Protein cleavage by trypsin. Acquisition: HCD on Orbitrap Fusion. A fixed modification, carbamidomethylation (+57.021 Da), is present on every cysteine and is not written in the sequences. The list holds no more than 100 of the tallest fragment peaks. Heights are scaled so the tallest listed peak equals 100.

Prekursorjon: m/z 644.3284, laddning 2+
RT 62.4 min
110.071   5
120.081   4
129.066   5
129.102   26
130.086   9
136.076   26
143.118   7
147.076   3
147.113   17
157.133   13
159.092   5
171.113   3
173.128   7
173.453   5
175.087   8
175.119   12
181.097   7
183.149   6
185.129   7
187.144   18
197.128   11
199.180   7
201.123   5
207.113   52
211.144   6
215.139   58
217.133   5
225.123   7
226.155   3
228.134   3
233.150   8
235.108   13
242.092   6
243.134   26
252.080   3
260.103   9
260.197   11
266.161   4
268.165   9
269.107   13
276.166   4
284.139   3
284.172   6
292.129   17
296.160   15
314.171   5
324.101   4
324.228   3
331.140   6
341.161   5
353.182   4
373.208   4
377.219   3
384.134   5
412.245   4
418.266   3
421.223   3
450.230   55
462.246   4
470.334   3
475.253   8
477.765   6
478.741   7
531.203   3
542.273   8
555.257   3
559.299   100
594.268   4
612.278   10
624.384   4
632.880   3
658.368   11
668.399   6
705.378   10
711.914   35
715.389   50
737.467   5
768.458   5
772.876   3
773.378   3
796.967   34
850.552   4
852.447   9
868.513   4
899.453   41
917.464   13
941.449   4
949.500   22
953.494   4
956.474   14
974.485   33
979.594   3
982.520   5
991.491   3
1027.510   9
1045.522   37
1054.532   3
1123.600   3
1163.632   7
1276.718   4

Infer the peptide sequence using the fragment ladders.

Precursor (2+) at m/z 644.3284: neutral mass 1286.642 Da.

From a start of water plus a proton (19.018), the y ions read from the C-terminal end:
y1 175.119: +156.101 = R
y2 276.166: +101.047 = T
y3 462.246: +186.080 = W
y4 559.299: +97.053 = P
y5 658.368: +99.069 = V
y6 715.389: +57.021 = G
y(n) 917.464: +202.075 = a gap consistent with A + M, or D + S
y(n) 974.485: +57.021 = G
y(n) 1045.522: +71.037 = A
From the last y ion up to MH+: 242.13 = a gap consistent with E + L/I, or K + N

b series, reading in from the N-terminus, initial value a proton (1.007):
b2 243.134: +242.127 = a gap consistent with E + L/I, or K + N
b3 314.171: +71.037 = A

Together the steps give (242.127 Da)AG(202.075 Da)GVPWTR, with each open stretch written as its mass.

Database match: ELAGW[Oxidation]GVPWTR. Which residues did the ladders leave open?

242.127: EL, 242.127 by calculation
202.075: W[Oxidation], 202.074 by calculation
Peptide mass: 1286.641 Da (calculated).

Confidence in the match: 90%
Identified fragments:
175.12 y1
276.17 y2
462.25 y3
559.30 y4
658.37 y5
715.39 y6
917.46 y7
974.49 y8
1045.52 y9
243.13 b2
314.17 b3
542.27 y4-NH3
899.45 y7-H2O
450.23 y7-H2O++
956.47 y8-H2O
478.74 y8-H2O++
1027.51 y9-H2O
225.12 b2-H2O
296.16 b3-H2O
353.18 b4-H2O
555.26 b5-H2O
612.28 b6-H2O
215.14 a2
129.07 internal AG
157.13 internal LA-CO
185.13 internal LA
197.13 internal VP
260.10 internal GW[Oxidation]
284.14 internal PW
331.14 internal AGW[Oxidation]
159.09 immonium W